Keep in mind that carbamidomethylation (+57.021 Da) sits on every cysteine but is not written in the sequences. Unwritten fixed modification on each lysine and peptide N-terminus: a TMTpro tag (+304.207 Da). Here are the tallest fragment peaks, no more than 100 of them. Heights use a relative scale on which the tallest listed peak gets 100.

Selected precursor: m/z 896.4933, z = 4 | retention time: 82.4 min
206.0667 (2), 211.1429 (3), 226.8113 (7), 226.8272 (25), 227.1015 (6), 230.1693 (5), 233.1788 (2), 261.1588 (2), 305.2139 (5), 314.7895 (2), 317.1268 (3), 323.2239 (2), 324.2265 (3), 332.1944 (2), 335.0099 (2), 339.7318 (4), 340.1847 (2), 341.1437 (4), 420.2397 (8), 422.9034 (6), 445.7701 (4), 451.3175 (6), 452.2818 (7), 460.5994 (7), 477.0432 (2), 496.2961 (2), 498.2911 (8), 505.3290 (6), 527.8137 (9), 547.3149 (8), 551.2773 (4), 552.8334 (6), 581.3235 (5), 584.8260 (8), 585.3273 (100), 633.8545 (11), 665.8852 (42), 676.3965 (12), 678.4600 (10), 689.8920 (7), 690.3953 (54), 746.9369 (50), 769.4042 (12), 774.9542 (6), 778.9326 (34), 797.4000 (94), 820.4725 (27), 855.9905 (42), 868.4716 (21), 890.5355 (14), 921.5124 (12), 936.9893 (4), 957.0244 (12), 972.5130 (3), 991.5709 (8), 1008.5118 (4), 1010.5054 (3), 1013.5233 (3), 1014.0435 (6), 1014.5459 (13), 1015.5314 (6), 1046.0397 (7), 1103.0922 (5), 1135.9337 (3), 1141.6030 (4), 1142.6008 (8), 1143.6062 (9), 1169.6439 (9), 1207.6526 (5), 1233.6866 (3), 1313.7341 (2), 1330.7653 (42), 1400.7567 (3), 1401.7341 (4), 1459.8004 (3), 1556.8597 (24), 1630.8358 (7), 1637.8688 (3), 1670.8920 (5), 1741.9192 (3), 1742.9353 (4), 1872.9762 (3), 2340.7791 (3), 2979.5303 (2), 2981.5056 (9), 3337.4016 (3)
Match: DMAKDPIIFAMANPEPEITPDKAR (almost certain)
Modifications: only the fixed ones | Molecular formula: C141[13C]21H263N33[15N]6O46S2 | Monoisotopic mass: 3581.9407 Da | Precursor mass error: +0.9 ppm | Bond coverage: 18 of 23
Fragment assignments:
y3 +KAR: 678.4600
y3++: 339.7318
y3+++: 226.8272
y5 +PD: 890.5355
y5++: 445.7701
y6 +T: 991.5709
y6++: 496.2961
y7++ +I: 552.8334
y9 +PE: 1330.7653
y9++: 665.8852
y10 +E: 1459.8004
y11 +P: 1556.8597
y11++: 778.9326
y12 +N: 1670.8920
y13 +A: 1741.9192
y13+++: 581.3235
y14 +M: 1872.9762
y14++: 936.9893
y15++ +A: 972.5130
y16++ +F: 1046.0397
y19++ +PII: 1207.6526
b1 +D: 420.2397
b2 +M: 551.2773
b4++ +AK: 527.8137
b5 +D: 1169.6439
b5++: 585.3273
b6++ +P: 633.8545
b7++ +I: 690.3953
b8++ +I: 746.9369
b9++ +F: 820.4725
b10++ +A: 855.9905
b11++ +M: 921.5124
b12++ +A: 957.0244
b13++ +N: 1014.0435
y9-NH3: 1313.7341
internal PI: 211.1429
internal PE: 227.1015
internal IF: 261.1588
internal MAN: 317.1268
internal PII: 324.2265
internal IFA: 332.1944
internal PEI: 340.1847
internal NPE: 341.1437
cleaved tag: 305.2139
y13 isotope: 1742.9353

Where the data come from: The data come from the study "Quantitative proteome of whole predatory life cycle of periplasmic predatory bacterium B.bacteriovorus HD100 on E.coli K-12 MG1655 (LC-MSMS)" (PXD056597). The sample derives from Bdellovibrio bacteriovorus HD100. The sample: strain: HD100 and K-12 MG1655; material: cell pellet; genotype: wild type; medium: Ca/HEPES buffer. The protease here was trypsin. Acquisition was done on Orbitrap Fusion Lumos.